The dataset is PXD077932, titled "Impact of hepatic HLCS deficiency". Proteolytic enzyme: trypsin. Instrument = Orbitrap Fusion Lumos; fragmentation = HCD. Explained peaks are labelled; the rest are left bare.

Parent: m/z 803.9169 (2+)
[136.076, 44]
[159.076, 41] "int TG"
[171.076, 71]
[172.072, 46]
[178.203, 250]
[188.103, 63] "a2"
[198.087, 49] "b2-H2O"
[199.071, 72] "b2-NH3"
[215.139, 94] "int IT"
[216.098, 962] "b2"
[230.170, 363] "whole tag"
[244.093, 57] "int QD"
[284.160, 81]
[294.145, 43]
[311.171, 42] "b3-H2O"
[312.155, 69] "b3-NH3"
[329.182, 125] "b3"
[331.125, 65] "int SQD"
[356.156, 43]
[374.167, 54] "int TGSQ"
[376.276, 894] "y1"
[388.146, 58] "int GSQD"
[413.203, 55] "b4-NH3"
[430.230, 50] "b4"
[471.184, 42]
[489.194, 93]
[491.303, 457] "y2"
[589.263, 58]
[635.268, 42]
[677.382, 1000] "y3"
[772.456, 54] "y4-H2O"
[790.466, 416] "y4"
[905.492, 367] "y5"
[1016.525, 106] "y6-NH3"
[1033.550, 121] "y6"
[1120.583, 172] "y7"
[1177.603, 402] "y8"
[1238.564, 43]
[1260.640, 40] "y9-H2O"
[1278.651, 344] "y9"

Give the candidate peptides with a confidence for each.
TNITGSQDIWDK(+229.16)
Assignment confidence: confident

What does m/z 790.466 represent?
The ion observed at m/z 790.466 is y4. It represents the last 4 residues (IWDK), charge 1+.

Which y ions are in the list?
y1, y2, y3, y4, y5, y6, y7, y8 and y9.

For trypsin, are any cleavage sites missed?
No site was missed.